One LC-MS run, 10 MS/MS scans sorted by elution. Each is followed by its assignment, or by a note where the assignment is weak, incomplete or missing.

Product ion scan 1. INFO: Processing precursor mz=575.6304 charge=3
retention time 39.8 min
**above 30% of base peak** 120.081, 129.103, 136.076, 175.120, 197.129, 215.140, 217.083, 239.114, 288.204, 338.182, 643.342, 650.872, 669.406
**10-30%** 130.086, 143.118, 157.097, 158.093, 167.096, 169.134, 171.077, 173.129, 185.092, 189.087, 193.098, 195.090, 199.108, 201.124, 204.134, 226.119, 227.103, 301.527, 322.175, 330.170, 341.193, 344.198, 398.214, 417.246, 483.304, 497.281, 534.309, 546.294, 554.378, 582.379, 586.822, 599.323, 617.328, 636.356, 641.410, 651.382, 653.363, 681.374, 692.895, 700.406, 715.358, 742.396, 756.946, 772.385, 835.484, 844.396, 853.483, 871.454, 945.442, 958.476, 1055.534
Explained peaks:
- immonium F, 120.081
- y1-H2O+, 129.103
- y1-NH3+, 130.086
- b2+, 239.114
- b3+, 338.182
- y2+, 341.193
- internal PVF, 344.198
- y3+, 398.214
- y4+, 497.281
- b5+, 534.309
- b6+, 681.374
- y6+, 715.358
- y7+, 844.396
- y8+, 945.442
Proposed sequence: THVPVFVTESMVGH[+57.0215]K - 70%

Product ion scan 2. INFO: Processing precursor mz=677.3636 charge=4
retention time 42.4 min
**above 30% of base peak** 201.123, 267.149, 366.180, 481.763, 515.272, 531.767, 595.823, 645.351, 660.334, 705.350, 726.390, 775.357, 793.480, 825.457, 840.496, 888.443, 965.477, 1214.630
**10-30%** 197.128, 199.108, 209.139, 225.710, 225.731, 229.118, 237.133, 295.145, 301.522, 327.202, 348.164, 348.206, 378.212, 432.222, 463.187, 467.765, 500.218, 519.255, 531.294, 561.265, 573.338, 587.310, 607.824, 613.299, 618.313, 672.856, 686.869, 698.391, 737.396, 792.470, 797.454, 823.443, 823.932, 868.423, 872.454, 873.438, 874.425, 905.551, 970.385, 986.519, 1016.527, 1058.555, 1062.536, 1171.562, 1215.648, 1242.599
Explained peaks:
- internal TP, 199.108
- internal VT, 201.123
- internal VH-CO, 209.139
- internal DL, 229.118
- internal VH, 237.133
- internal PTK, 327.202
- internal HVE-H2O, 348.164
- internal HVE, 366.180
- y3+, 432.222
- b10++, 481.763
- b6+, 500.218
- b11++, 531.294
- y4+, 561.265
- b12-NH3++, 587.310
- b12++, 595.823
- y10++, 607.824
- b7+, 613.299
- b13++, 645.351
- y5+, 660.334
- prec-NH3++++, 672.856
- b14-H2O++, 686.869
- y18+++, 698.391
- b8+, 726.390
- b15-H2O++, 737.396
- y6+, 775.357
- b9+, 825.457
- y15++, 872.454
- y7+, 888.443
- y8+, 1016.527
- y10+, 1214.630
Proposed sequence: GGGRGDLIVHVEVTTPTKLDVEQER picked at isotope +1 - 99%

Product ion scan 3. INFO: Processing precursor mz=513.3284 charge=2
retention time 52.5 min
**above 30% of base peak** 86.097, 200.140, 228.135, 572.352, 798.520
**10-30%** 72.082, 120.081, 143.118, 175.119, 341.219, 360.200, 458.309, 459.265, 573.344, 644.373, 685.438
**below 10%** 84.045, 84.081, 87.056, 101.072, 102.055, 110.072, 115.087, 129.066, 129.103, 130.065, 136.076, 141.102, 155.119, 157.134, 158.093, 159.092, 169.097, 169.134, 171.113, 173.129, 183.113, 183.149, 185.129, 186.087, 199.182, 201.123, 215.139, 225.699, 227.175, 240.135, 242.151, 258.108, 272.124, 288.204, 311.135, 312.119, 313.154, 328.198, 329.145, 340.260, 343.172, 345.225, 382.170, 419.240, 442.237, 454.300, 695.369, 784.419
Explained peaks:
- immonium V, 72.082
- immonium Q-NH3, 84.045
- immonium L/I, 86.097
- a1+, 87.056
- immonium Q, 101.072
- y1-NH3+, 158.093
- y1+, 175.119
- internal GQ, 186.087
- internal LL-CO, 199.182
- a2+, 200.140
- internal LL, 227.175
- b2+, 228.135
- internal LLI, 340.260
- b3+, 341.219
- y3-NH3+, 343.172
- y3+, 360.200
- y4-NH3+, 442.237
- b4+, 454.300
- y4+, 459.265
- y5+, 572.352
- y6+, 685.438
- y7+, 798.520
Proposed sequence: [+57.0215]-GLLILVGQR - 70%

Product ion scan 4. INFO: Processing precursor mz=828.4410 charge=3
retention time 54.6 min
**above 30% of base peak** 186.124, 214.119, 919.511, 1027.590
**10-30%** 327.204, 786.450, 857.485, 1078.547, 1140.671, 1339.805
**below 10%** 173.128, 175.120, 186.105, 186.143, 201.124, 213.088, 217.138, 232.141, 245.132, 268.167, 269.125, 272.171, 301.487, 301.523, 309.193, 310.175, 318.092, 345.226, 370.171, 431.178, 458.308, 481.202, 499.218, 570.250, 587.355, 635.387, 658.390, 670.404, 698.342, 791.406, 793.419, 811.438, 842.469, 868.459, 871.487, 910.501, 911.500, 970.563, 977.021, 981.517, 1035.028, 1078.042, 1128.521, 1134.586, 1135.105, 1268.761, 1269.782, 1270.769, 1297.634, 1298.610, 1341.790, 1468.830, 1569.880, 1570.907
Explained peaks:
- internal LS-CO, 173.128
- y1+, 175.120
- a2+, 186.124
- internal LS, 201.124
- internal DP, 213.088
- b2+, 214.119
- y2+, 232.141
- internal PGN, 269.125
- b3-H2O+, 309.193
- b3-NH3+, 310.175
- internal SDD, 318.092
- b3+, 327.204
- y3+, 345.226
- internal PGNT, 370.171
- internal LSDD, 431.178
- y4+, 458.308
- internal PGNTE, 499.218
- internal PGNTEA, 570.250
- y5+, 587.355
- y6+, 658.390
- y13++, 670.404
- y7+, 786.450
- y16++, 842.469
- y8+, 857.485
- y18-H2O++, 910.501
- y18++, 919.511
- y9+, 970.563
- y19++, 977.021
- y10+, 1027.590
- y21++, 1078.042
- y21++ isotope, 1078.547
- y22++, 1134.586
- y11+, 1140.671
- y12+, 1268.761
- y13+, 1339.805
- y14+, 1468.830
- y15+, 1569.880
Proposed sequence: NVLSDDPGNTEAKLGLAQAELLGR picked at isotope +2 - 99%

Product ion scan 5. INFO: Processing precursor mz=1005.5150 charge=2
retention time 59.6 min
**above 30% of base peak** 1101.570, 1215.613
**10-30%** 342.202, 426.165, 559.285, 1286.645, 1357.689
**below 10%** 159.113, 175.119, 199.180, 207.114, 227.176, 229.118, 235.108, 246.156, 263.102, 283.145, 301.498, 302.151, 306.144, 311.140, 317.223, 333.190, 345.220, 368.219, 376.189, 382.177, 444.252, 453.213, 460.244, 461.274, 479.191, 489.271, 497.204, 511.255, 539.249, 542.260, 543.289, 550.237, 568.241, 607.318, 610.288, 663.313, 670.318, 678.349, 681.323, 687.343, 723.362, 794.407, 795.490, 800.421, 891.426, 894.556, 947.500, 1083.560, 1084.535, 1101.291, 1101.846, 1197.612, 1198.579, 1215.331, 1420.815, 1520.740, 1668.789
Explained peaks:
- y1+, 175.119
- a2+, 199.180
- internal YA-CO, 207.114
- b2+, 227.176
- internal LD, 229.118
- internal YA, 235.108
- y2+, 246.156
- internal DF, 263.102
- internal FY-CO, 283.145
- internal PGF, 302.151
- internal YAA, 306.144
- internal FY, 311.140
- y3+, 333.190
- b3+, 342.202
- internal LDF, 376.189
- internal FYA, 382.177
- internal DFY, 426.165
- internal FYAA, 453.213
- a4+, 461.274
- b4+, 489.271
- internal DFYA, 497.204
- internal LDFY, 539.249
- y5-NH3+, 542.260
- y5+, 559.285
- y6-NH3+, 670.318
- y6+, 687.343
- b7+, 794.407
- y7+, 800.421
- b8-NH3+, 891.426
- y8+, 947.500
- y10-H2O+, 1083.560
- y10-NH3+, 1084.535
- y10+, 1101.570
- y11-H2O+, 1197.612
- y11-NH3+, 1198.579
- y11+, 1215.613
- y12+, 1286.645
- y13+, 1357.689
- y14+, 1520.740
Proposed sequence: LLDFYAANPGFIQPESAR picked at isotope +1 - 99%

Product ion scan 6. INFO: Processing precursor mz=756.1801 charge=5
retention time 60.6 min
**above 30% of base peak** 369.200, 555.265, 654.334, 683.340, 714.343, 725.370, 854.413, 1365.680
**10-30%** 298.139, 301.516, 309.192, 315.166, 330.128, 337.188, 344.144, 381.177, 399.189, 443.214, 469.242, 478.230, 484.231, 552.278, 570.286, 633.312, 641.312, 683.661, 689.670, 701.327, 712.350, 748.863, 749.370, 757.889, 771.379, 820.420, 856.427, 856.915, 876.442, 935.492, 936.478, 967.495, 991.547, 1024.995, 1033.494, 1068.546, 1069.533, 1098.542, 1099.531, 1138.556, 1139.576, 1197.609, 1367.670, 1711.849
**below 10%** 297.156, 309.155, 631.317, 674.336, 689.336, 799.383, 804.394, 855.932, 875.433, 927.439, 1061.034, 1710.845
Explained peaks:
- b3-H2O+, 297.156
- b3-NH3+, 298.139
- b3+, 315.166
- internal VDD, 330.128
- internal DDL, 344.144
- y3+, 369.200
- internal PEAT, 399.189
- internal VDDL, 443.214
- internal PGTVN, 469.242
- b4+, 478.230
- y4+, 484.231
- y5+, 555.265
- y11++, 570.286
- internal PEATLE, 641.312
- y6+, 654.334
- y13-H2O++, 674.336
- y13++, 683.340
- y20+++, 689.336
- y20+++ isotope, 689.670
- b12++, 714.343
- y7+, 725.370
- y14++, 748.863
- y14++ isotope, 749.370
- y15++, 799.383
- b22+++, 804.394
- b14++, 820.420
- y8+, 854.413
- b15++, 855.932
- b15++ isotope, 856.427
- b8+, 935.492
- y9+, 967.495
- y20-NH3++, 1024.995
- y20++, 1033.494
- y10+, 1068.546
- b9+, 1098.542
- y11+, 1139.576
- b10+, 1197.609
- y13+, 1365.680
- b15+, 1710.845
- b15+ isotope, 1711.849
Proposed sequence: DKAYKDTLYVDDLVAPGTVNTMPEATLEAVADHGR picked at isotope +1 - 99%

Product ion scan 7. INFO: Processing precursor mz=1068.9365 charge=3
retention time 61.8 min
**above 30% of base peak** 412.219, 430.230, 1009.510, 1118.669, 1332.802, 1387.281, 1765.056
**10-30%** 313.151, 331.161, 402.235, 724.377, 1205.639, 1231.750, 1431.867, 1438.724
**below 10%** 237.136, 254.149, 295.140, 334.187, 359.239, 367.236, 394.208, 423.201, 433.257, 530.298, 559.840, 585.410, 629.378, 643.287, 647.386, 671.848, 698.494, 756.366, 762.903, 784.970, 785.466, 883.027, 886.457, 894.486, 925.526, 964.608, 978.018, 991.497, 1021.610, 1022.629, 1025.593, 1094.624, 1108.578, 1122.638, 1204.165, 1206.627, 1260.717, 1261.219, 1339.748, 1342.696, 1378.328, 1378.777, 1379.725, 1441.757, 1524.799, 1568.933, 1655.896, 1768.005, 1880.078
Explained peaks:
- internal VH, 237.136
- internal VPG, 254.149
- b3-H2O+, 313.151
- b3+, 331.161
- internal PVH, 334.187
- y3+, 359.239
- internal PGVL, 367.236
- a4+, 402.235
- b4-H2O+, 412.219
- internal HGID, 423.201
- b4+, 430.230
- internal PVHV, 433.257
- internal PGVLY, 530.298
- y10++, 559.840
- y5+, 585.410
- internal PVHVTL, 647.386
- y6+, 698.494
- y14++, 784.970
- y14++ isotope, 785.466
- y16++, 883.027
- b17++, 886.457
- b19-NH3++, 978.018
- y9+, 1021.610
- y19++, 1025.593
- y10+, 1118.669
- y21++, 1122.638
- y22++, 1204.165
- y11+, 1231.750
- y23++, 1260.717
- y23++ isotope, 1261.219
- y12+, 1332.802
- y26-NH3++, 1378.777
- y26++, 1387.281
- y13+, 1431.867
- b14+, 1438.724
- y14+, 1568.933
- y16+, 1765.056
- y17+, 1880.078
Proposed sequence: DSKVPGVLYGHGIDPVHVTLPGHELLLALR picked at isotope +2 - 99%

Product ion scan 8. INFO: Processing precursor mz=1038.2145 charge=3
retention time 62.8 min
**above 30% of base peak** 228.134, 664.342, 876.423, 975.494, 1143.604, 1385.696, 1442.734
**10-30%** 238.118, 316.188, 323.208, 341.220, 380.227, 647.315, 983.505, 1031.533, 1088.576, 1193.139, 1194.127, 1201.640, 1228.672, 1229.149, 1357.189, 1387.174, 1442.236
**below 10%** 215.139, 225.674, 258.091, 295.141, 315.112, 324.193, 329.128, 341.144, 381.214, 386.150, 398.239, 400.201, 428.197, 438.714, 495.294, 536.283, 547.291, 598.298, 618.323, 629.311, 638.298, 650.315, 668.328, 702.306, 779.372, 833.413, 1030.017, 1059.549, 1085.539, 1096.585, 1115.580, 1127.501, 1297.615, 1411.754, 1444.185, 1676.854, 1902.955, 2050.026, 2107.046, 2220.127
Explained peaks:
- internal TL, 215.139
- b2+, 228.134
- internal PC[+57.0215], 258.091
- internal GPC[+57.0215], 315.112
- b3-H2O+, 323.208
- b3-NH3+, 324.193
- internal PC[+57.0215]A, 329.128
- internal PDQ, 341.144
- b3+, 341.220
- b4-H2O+, 380.227
- b4-NH3+, 381.214
- internal GPC[+57.0215]A, 386.150
- b4+, 398.239
- internal LGPC[+57.0215], 428.197
- y7++, 438.714
- b5+, 495.294
- y4+, 536.283
- b6-NH3+, 638.298
- y5-NH3+, 647.315
- y5+, 664.342
- internal PDQFVD, 702.306
- y6+, 779.372
- y7+, 876.423
- y8+, 975.494
- y18++, 1030.017
- prec-H2O+++, 1031.533
- b21-H2O++, 1059.549
- y9+, 1088.576
- y21++, 1143.604
- y22++, 1193.139
- y10+, 1201.640
- y23++, 1228.672
- y25++, 1357.189
- y26++, 1385.696
- y27++, 1442.236
- y27++ isotope, 1442.734
- y15+, 1676.854
- y17+, 1902.955
Proposed sequence: QVLGPC[+57.0215]AVGGLRPEYGPGTLLVPDQFVDR picked at isotope +2 - 99%

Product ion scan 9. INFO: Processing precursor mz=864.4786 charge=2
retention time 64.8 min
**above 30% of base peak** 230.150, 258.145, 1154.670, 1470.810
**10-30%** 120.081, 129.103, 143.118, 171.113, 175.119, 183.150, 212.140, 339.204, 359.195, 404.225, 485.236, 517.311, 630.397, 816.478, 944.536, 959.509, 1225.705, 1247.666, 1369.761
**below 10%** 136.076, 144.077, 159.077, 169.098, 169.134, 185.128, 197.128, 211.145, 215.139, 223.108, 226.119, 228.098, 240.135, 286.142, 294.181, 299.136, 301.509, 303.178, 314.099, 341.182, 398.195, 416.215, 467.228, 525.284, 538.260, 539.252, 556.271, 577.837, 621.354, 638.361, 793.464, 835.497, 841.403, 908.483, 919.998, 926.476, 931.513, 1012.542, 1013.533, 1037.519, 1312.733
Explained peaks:
- internal TG, 159.077
- internal AP, 169.098
- y1+, 175.119
- internal PL-CO, 183.150
- internal LT-H2O, 197.128
- internal PL, 211.145
- internal LT, 215.139
- a2+, 230.150
- b2-H2O+, 240.135
- b2+, 258.145
- y2+, 303.178
- internal PLQ, 339.204
- b3-H2O+, 341.182
- b3+, 359.195
- y3+, 404.225
- b4+, 416.215
- b5-H2O+, 485.236
- y4+, 517.311
- internal PLQW, 525.284
- b6-H2O+, 556.271
- y9++, 577.837
- y5+, 630.397
- y6+, 816.478
- y7+, 944.536
- y9+, 1154.670
- y10+, 1225.705
- y11+, 1312.733
- y12+, 1369.761
- y13+, 1470.810
Proposed sequence: [+57.0215]-SLTGSAPLQWLITQR - 60%

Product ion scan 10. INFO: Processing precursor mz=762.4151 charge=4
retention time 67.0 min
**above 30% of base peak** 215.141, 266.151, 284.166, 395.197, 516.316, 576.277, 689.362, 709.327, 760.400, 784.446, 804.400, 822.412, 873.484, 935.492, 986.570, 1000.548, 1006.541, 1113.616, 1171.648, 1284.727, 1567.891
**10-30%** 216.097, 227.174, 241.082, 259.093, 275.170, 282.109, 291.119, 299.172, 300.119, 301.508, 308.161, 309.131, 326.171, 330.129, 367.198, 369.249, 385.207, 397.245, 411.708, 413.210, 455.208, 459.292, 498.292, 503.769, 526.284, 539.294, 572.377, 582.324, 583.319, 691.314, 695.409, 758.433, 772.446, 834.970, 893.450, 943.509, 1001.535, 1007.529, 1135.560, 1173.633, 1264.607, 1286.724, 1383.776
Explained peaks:
- internal TI, 215.141
- internal IL, 227.174
- internal EE-H2O, 241.082
- internal EE, 259.093
- b3-H2O+, 291.119
- internal LGQ, 299.172
- b3+, 309.131
- internal AEE, 330.129
- internal TPSV, 385.207
- internal PSVL, 397.245
- b8++, 411.708
- y3+, 413.210
- b10++, 503.769
- y4+, 576.277
- internal PSVLGQ, 582.324
- y5+, 689.362
- b7-H2O+, 691.314
- b7+, 709.327
- y6+, 760.400
- y14++, 784.446
- b8-H2O+, 804.400
- b8+, 822.412
- y15++, 834.970
- y7+, 873.484
- b9+, 935.492
- y8+, 986.570
- b10+, 1006.541
- y10+, 1171.648
- b12+, 1264.607
- y11+, 1284.727
- y14+, 1567.891
Proposed sequence: GNHPTTTILAEELTPSVLGQLIALYEHK picked at isotope +1 - 99%

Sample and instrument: organism=Streptomyces peucetius subsp. caesius. The peptides result from digestion with trypsin. Tandem mass spectra were obtained on Q Exactive HF by means of HCD fragmentation.